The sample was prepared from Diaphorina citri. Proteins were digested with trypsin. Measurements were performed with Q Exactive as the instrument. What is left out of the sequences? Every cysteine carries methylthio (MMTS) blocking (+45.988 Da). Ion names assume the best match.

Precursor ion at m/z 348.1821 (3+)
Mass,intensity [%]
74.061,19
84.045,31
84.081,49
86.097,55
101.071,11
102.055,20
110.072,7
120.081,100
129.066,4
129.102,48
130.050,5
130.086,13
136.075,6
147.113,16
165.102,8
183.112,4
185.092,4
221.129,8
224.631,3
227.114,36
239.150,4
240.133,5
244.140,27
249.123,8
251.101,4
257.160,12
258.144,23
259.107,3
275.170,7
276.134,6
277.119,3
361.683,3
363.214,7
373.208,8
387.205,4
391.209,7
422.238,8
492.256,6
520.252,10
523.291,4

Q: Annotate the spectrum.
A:
74.061  y1^2
84.045  imm. E-H2O
84.081  imm. K-NH3
101.071  imm. Q
102.055  imm. E
120.081  imm. F
129.102  y1-H2O
130.086  y1-NH3
147.113  y1
221.129  int(TF-CO)
227.114  b2-NH3
244.140  b2
249.123  int(TF)
257.160  y2-H2O
258.144  y2-NH3
259.107  int(FE-H2O)
275.170  y2
276.134  int(FQ)
277.119  int(FE)
363.214  a3
391.209  b3
422.238  y3
492.256  a4
520.252  b4
523.291  y4

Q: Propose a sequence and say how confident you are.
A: SRFETFQK (0.99)

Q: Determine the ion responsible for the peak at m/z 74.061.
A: The identity of the m/z 74.061 peak is y1^2: the last residue (K), charge 2+.

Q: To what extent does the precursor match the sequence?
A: Compared with the calculated m/z (348.1821), the error amounts to +0.1 ppm.

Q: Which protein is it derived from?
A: Troponin T isoform X5 (LOC103514096, A0A3Q0J3F5), residues 299 to 306.

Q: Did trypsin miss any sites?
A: After R2; 1 in total.